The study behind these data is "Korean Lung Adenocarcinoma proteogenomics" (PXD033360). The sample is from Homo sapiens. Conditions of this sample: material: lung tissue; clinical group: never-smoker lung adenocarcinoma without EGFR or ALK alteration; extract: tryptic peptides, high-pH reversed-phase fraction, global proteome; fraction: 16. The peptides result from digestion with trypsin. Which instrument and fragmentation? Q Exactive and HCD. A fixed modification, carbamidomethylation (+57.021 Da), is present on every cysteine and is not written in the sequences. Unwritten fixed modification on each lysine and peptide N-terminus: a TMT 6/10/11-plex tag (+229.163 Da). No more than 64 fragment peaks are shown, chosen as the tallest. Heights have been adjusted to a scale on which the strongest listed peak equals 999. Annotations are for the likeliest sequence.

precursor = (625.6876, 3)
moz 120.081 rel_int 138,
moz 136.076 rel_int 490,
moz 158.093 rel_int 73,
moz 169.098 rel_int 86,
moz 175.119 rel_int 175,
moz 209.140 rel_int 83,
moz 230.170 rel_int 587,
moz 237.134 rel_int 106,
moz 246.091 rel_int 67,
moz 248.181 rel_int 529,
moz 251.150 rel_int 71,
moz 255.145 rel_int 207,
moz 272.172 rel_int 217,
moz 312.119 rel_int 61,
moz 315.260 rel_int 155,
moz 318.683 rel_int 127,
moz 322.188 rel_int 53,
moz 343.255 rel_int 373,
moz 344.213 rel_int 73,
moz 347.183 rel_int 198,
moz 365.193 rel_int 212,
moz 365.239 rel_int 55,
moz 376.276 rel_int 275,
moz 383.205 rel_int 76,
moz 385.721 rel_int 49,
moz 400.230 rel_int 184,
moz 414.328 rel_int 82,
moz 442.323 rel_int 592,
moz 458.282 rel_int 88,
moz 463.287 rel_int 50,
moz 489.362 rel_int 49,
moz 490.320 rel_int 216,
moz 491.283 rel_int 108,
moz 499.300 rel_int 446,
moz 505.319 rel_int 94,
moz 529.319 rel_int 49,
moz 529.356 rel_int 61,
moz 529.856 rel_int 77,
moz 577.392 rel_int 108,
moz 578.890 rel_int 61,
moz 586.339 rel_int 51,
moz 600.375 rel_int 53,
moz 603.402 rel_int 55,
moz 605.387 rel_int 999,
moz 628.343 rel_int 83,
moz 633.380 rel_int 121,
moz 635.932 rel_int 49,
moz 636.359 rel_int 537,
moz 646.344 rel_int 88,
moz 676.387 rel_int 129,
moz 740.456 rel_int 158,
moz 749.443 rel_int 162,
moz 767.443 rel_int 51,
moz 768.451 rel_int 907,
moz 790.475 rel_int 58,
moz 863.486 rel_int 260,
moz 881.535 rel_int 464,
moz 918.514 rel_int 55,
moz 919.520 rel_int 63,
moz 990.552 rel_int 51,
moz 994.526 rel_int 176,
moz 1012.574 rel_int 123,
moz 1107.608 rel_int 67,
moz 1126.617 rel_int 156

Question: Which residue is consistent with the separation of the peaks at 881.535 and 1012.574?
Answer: Measured gap 131.039 versus residue mass 131.040: a match to methionine (M).

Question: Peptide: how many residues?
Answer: 13 amino acid residues.

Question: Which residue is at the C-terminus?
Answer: The residue is arginine (R).

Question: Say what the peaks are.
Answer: 175.119 -> y1 +R, 272.172 -> y2 +P, 400.230 -> y3 +Q, 499.300 -> y4 +V, 636.359 -> y5 +H, 318.683 -> y5²⁺, 749.443 -> y6 +I, 863.486 -> y7 +N, 994.526 -> y8 +M, 1107.608 -> y9 +L, 343.255 -> b1 +I, 442.323 -> b2 +V, 605.387 -> b3 +Y, 768.451 -> b4 +Y, 881.535 -> b5 +L, 1012.574 -> b6 +M, 1126.617 -> b7 +N, 158.093 -> y1-NH3, 255.145 -> y2-NH3, 383.205 -> y3-NH3, 315.260 -> a1, 414.328 -> a2, 577.392 -> a3, 740.456 -> a4, 209.140 -> HV-CO internal, 237.134 -> HV internal, 246.091 -> MN internal, 251.150 -> IH internal, 365.193 -> NIH internal, 136.076 -> imm. Y, 230.170 -> whole tag

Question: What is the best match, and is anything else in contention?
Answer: IVYYLMNIHVQPR, probability 99%
Probably mixed in: LDAFIEALHQEK [z=3] - 376.276 -> y1, 458.282 -> b2, 505.319 -> y2, 529.319 -> b3, 633.380 -> y3, 676.387 -> b4, 918.514 -> b6